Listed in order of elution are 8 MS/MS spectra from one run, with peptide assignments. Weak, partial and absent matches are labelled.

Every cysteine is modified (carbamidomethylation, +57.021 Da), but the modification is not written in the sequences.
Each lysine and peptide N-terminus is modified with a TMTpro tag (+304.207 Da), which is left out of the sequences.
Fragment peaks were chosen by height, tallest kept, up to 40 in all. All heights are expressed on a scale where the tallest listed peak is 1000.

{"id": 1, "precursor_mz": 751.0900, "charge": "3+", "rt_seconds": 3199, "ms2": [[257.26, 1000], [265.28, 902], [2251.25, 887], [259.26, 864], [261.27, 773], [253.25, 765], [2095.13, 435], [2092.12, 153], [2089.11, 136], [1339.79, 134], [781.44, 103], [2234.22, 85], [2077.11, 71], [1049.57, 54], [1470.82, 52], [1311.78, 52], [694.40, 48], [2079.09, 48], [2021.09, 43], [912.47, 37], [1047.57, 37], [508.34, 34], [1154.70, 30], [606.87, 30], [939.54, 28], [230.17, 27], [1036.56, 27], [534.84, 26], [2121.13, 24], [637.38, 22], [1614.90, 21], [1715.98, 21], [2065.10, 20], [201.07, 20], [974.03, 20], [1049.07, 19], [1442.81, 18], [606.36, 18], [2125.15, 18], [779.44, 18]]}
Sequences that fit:
  KTTQSGQMSGEGK (very likely, 90%)
Molecular formula: C76[13C]21H166N20[15N]6O31S
Calculated mass: 2250.2460 Da
Precursor error: +1.0 ppm
Matched intensity: 19%
Bonds covered: 7 of 12
Peak assignments:
| m/z | ion |
|---|---|
| 508.34 | y2 |
| 606.36 | b6++ |
| 637.38 | y3 |
| 694.40 | y4 |
| 779.44 | b9++ |
| 781.44 | y5 |
| 912.47 | y6 |
| 1154.70 | b5 |
| 1339.79 | b7 |
| 1470.82 | b8 |
| 2251.25 | prec |

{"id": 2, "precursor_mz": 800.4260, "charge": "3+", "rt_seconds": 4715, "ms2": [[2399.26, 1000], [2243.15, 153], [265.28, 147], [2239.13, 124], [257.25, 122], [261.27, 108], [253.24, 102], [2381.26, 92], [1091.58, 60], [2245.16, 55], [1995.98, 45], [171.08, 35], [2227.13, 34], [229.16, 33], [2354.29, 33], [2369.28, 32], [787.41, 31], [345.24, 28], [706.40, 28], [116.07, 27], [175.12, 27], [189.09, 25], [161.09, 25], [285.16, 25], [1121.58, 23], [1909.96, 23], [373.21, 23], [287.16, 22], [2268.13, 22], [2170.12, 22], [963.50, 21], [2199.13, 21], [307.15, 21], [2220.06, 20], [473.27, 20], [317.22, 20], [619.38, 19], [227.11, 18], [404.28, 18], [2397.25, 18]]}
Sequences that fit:
  VSQSTSSLVDTSVSTTSRPR (very likely, 90%)
Molecular formula: C92[13C]7H172N28[15N]2O38
Calculated mass: 2398.2624 Da
Precursor error: -2.6 ppm
Matched intensity: 46%
Bonds covered: 5 of 19
Peak assignments:
| m/z | ion |
|---|---|
| 175.12 | y1 |
| 404.28 | b1 |
| 619.38 | b3 |
| 706.40 | b4 |
| 787.41 | y7-NH3 |
| 963.50 | b7-H2O |
| 1091.58 | y10 |
| 1995.98 | y19 |
| 2399.26 | prec |

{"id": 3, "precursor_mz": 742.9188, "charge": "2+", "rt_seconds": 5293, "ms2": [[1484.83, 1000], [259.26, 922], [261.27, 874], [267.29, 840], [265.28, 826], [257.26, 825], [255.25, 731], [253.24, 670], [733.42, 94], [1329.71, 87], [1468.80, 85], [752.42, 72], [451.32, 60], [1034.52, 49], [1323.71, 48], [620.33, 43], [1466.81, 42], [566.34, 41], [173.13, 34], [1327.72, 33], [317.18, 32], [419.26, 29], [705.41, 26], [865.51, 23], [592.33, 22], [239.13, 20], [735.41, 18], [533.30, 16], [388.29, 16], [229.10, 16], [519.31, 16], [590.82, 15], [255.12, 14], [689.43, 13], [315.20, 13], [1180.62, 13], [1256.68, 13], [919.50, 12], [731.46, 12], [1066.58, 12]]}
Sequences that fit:
  NNSLWDK (very likely, 90%)
Molecular formula: C54[13C]14H107N13[15N]4O19
Calculated mass: 1483.8280 Da
Precursor error: -3.3 ppm
Matched intensity: 19%
Bonds covered: 6 of 6
Peak assignments:
| m/z | ion |
|---|---|
| 419.26 | b1 |
| 451.32 | y1 |
| 533.30 | b2 |
| 566.34 | y2 |
| 592.33 | a3 |
| 620.33 | b3 |
| 733.42 | b4 |
| 735.41 | y3-NH3 |
| 752.42 | y3 |
| 865.51 | y4 |
| 919.50 | b5 |
| 1034.52 | b6 |
| 1066.58 | y6 |
| 1484.83 | prec |

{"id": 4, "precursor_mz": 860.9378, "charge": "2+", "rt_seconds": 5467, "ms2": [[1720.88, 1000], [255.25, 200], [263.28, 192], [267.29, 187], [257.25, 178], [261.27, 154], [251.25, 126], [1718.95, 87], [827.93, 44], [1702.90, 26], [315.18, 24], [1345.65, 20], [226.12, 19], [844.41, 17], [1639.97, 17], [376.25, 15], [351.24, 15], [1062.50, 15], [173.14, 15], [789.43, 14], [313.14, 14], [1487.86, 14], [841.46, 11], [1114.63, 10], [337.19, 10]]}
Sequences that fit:
  APADFAPQCLNGR (very likely, 90%)
Molecular formula: C68[13C]7H118N20[15N]2O22S
Calculated mass: 1719.8687 Da
Precursor error: -4.5 ppm
Matched intensity: 44%
Bonds covered: 3 of 12
Peak assignments:
| m/z | ion |
|---|---|
| 376.25 | b1 |
| 844.41 | y7 |
| 1062.50 | y9 |
| 1345.65 | y12 |
| 1720.88 | prec |

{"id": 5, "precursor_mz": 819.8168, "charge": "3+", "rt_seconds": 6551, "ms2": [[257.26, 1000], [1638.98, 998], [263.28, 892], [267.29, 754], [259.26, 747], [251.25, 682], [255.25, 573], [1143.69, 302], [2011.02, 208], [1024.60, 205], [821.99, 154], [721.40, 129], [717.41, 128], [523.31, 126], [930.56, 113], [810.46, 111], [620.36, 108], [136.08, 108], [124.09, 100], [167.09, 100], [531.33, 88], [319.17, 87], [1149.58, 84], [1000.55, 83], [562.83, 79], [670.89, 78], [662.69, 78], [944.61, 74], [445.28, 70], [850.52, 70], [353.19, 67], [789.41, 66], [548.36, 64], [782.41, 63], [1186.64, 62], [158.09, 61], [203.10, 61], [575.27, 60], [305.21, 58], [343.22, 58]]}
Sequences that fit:
  PAGPVQAVPPPPPVATEPK (toss-up, 60%)
Peak assignments:
| m/z | ion |
|---|---|
| 305.21 | whole tag |
| 523.31 | y7++ |
| 562.83 | y8-H2O++ |
| 620.36 | y9++ |
| 717.41 | y11++ |
| 930.56 | y6-H2O |
| 1024.60 | b8 |

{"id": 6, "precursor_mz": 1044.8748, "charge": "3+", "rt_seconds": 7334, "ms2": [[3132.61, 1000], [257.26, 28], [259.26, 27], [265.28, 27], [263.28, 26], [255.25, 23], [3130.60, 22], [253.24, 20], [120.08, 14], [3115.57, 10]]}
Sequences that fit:
  VIVQFQPSSVPDEWGTTQDGQTRPR (toss-up, 60%)
Peak assignments:
| m/z | ion |
|---|---|
| 120.08 | imm(F) |
| 3132.61 | prec |

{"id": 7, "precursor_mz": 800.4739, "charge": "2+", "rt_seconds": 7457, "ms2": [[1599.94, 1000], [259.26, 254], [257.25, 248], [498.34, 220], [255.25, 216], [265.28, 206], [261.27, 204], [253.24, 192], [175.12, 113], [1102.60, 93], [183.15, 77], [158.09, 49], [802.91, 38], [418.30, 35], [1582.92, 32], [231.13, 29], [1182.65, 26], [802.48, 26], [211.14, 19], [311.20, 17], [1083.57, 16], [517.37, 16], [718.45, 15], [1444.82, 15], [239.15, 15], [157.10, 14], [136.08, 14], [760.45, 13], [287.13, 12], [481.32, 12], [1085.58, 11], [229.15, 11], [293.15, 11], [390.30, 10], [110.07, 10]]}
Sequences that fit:
  IVNEGGIDPLLR (very likely, 90%)
Molecular formula: C65[13C]7H123N17[15N]2O21
Calculated mass: 1598.9316 Da
Precursor error: +1.0 ppm
Matched intensity: 49%
Bonds covered: 5 of 11
Peak assignments:
| m/z | ion |
|---|---|
| 158.09 | y1-NH3 |
| 175.12 | y1 |
| 390.30 | a1 |
| 418.30 | b1 |
| 481.32 | y4-NH3 |
| 498.34 | y4 |
| 517.37 | b2 |
| 760.45 | b4 |
| 1083.57 | y10 |
| 1085.58 | b8-NH3 |
| 1102.60 | b8 |
| 1182.65 | y11 |
| 1599.94 | prec |

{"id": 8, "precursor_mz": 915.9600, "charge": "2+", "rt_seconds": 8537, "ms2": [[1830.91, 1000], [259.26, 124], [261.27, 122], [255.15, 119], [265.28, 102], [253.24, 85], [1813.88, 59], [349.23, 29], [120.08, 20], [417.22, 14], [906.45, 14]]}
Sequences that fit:
  MFLNDFLNDQNR (toss-up, 60%)
Peak assignments:
| m/z | ion |
|---|---|
| 120.08 | imm(F) |
| 417.22 | y3 |
| 906.45 | y7 |
| 1830.91 | prec |

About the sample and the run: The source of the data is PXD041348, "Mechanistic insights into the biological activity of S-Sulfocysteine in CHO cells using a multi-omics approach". Derived from Cricetulus griseus. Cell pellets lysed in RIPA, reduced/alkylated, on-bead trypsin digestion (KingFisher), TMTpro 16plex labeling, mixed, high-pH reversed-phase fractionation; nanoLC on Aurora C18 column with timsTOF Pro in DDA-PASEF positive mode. Recorded for this sample: run type: fraction series; strain: CHO-K1 GS; material: cells; extract: tryptic peptides, high pH reversed-phase fraction; fraction: fraction 3. For digestion, trypsin was used. Source instrument: timsTOF Pro.